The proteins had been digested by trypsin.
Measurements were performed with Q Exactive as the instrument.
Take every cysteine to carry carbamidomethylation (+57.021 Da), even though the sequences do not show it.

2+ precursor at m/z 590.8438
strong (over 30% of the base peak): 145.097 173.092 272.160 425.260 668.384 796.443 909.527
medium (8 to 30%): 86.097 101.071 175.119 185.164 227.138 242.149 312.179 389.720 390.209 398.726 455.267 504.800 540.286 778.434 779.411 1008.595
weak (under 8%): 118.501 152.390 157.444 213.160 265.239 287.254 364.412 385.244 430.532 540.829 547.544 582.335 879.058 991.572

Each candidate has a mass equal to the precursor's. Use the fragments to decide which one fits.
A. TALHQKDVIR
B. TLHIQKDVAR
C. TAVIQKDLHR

C: TAVIQKDLHR. Per candidate, the matched b and y ions number 4 for A, 1 for B and 14 for C.

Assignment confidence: almost certain
Labelled peaks:
  86.097 immonium L/I
  101.071 immonium Q
  145.097 a(2)
  173.092 b(2)
  175.119 y(1)
  185.164 VI-CO internal
  213.160 VI internal
  242.149 IQ internal
  272.160 b(3)
  312.179 y(2)
  385.244 b(4)
  389.720 y(6)-H2O^2
  390.209 y(6)-NH3^2
  398.726 y(6)^2
  425.260 y(3)
  455.267 y(7)^2
  504.800 y(8)^2
  540.286 y(4)
  582.335 precursor-NH3^2
  668.384 y(5)
  778.434 y(6)-H2O
  779.411 y(6)-NH3
  796.443 y(6)
  909.527 y(7)
  991.572 y(8)-NH3
  1008.595 y(8)